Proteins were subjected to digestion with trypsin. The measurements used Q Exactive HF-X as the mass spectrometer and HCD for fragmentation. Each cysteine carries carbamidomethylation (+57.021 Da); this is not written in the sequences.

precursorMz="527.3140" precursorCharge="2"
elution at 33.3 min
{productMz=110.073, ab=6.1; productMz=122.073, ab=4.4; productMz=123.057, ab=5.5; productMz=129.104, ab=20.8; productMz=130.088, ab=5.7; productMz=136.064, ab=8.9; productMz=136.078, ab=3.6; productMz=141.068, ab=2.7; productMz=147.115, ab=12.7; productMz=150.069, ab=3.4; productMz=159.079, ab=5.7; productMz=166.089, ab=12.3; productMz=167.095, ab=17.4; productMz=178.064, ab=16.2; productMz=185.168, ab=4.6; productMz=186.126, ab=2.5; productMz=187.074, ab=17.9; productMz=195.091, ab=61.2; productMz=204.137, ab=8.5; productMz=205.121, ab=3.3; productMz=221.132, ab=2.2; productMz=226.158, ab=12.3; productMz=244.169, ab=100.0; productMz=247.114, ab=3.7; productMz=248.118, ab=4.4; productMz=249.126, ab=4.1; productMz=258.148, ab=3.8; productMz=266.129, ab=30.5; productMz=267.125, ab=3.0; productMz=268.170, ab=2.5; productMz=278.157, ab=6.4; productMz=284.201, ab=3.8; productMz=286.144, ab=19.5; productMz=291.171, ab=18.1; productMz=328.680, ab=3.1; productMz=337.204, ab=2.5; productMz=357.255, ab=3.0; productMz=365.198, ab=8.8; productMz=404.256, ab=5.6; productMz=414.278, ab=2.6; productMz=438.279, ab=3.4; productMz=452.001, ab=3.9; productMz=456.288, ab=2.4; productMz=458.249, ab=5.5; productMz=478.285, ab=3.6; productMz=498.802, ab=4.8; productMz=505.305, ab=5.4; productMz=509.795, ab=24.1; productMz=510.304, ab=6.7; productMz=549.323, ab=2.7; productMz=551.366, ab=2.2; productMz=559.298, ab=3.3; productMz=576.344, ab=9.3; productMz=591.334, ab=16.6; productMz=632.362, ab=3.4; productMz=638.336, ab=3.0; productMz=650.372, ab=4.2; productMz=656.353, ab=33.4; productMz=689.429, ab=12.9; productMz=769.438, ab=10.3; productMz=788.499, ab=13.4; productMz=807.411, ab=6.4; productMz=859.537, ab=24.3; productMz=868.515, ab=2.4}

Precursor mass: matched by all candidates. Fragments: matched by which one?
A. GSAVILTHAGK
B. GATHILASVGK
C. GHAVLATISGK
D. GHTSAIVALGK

C, i.e. GHAVLATISGK.

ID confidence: 99%
Explained peaks: 110.073 is immonium H | 129.104 is y1-18 | 130.088 is y1-17 | 147.115 is y1 | 167.095 is a2 | 186.126 is y2-18 | 195.091 is b2 | 204.137 is y2 | 248.118 is b3-18 | 258.148 is internal ISG | 266.129 is b3 | 284.201 is internal AVL | 291.171 is y3 | 337.204 is a4 | 365.198 is b4 | 404.256 is y4 | 478.285 is b5 | 498.802 is y10^2+ | 505.305 is y5 | 549.323 is b6 | 576.344 is y6 | 632.362 is b7-18 | 650.372 is b7 | 689.429 is y7 | 788.499 is y8 | 859.537 is y9